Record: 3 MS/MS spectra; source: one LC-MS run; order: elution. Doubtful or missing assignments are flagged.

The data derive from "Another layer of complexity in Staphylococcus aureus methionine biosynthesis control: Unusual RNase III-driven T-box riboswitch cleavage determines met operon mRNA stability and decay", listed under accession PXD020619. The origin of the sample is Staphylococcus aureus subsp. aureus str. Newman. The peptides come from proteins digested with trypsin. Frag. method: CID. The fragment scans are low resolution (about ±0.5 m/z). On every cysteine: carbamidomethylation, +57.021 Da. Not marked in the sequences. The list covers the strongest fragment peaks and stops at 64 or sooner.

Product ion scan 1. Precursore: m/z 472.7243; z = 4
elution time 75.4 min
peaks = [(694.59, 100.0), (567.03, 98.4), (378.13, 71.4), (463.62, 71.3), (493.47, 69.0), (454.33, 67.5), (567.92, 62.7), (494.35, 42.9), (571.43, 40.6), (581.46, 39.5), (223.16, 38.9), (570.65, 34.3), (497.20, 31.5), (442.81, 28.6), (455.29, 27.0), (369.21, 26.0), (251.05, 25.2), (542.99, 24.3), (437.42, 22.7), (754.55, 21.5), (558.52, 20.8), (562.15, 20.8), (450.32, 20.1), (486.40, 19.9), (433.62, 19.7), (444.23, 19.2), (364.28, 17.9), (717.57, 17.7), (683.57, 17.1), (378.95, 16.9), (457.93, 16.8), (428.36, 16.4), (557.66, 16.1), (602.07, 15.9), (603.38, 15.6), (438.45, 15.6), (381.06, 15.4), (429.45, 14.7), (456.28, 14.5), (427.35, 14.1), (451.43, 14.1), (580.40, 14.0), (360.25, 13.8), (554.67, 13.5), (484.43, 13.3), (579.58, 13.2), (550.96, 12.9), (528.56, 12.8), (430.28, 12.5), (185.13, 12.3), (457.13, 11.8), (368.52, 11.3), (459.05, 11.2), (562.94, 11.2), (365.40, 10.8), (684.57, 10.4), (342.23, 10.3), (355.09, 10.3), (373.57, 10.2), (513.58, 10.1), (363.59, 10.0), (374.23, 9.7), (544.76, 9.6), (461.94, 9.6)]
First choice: TK(+8)TDNDAFGAYLHM(ox)GGR(+10) (high)
Explained intensity: 14% | Protein: Elongation factor Ts (tsf, A6QGF7)
Annotation: 378.13 -> b7^2+; 454.33 -> b4; 455.29 -> b4 isotope; 754.55 -> b7; 603.38 -> y11^2+; 185.13 -> y1

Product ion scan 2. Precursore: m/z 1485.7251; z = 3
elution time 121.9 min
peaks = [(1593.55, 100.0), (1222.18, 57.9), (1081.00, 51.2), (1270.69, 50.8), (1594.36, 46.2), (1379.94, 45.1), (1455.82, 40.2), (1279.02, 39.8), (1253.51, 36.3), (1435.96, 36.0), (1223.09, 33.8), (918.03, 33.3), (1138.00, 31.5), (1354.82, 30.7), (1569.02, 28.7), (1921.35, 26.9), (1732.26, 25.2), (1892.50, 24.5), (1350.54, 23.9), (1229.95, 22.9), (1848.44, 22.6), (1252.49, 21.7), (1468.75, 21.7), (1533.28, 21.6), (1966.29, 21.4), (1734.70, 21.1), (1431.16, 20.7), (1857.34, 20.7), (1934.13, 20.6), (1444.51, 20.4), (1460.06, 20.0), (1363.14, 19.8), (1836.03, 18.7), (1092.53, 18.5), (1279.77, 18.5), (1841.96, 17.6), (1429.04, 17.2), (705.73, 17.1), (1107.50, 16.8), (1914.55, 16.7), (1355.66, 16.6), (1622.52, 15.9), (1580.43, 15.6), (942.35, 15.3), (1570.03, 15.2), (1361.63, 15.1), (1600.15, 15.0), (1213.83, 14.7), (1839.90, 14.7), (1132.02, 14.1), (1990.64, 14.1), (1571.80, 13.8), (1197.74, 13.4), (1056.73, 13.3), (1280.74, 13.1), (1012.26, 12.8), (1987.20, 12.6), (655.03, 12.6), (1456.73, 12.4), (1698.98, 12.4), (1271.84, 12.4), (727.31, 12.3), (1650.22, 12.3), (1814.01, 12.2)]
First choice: ELK(+8)EEHGYFEPQQFENPANPEVHELTTGPELLQQFEGK(+8) (high)
Explained intensity: 36% | Protein: Cysteine synthase (cysK, P63870)
Annotation: 1593.55 -> y28^2+; 1081.00 -> y19^2+; 1270.69 -> b10; 1379.94 -> b23^2+; 1455.82 -> y13; 1279.02 -> y23^2+; 918.03 -> y16^2+; 1138.00 -> y20^2+; 1354.82 -> y12; 1569.02 -> y14; 1934.13 -> y17; 1444.51 -> b24^2+; 1355.66 -> y12 isotope; 1570.03 -> y14 isotope; 1456.73 -> y13 isotope; 1271.84 -> b10 isotope

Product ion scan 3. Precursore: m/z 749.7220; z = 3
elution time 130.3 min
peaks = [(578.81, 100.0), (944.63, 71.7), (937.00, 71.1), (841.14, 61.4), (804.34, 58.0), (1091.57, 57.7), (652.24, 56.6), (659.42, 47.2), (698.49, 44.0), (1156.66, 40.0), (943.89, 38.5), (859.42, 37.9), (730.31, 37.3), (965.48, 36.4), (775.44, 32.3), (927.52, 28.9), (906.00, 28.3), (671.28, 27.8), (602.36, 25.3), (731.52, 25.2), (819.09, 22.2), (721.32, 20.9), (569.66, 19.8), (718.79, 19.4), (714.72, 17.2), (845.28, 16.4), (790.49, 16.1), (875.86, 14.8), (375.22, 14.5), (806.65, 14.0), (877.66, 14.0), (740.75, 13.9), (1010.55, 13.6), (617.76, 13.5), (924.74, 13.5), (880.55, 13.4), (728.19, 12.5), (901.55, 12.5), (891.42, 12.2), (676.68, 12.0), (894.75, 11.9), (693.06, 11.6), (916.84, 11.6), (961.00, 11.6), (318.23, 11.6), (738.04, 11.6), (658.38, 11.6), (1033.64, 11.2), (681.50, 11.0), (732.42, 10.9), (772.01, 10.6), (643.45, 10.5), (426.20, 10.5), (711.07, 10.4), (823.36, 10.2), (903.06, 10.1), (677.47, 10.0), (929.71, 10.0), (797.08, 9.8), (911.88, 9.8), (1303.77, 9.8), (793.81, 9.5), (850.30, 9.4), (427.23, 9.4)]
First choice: LQGDANVFVFPSLEAGNIGYK(+8) (moderate); else IQGDANVFVFPSLEAGNIGYK(+8) (very low)
The sequence fits with Ile and with Leu.
Annotation, taking the likeliest candidate: 578.81 -> y11^2+; 944.63 -> b9; 937.00 -> b18^2+; 1091.57 -> b10; 652.24 -> y12^2+; 659.42 -> y6; 698.49 -> b7; 1156.66 -> y11; 859.42 -> y8; 730.31 -> y7; 965.48 -> b19^2+; 775.44 -> y14^2+; 927.52 -> b9-NH3; 602.36 -> y5; 375.22 -> y3; 880.55 -> b17^2+; 693.06 -> y13-H2O^2+; 318.23 -> y2; 823.36 -> b16^2+; 1303.77 -> y12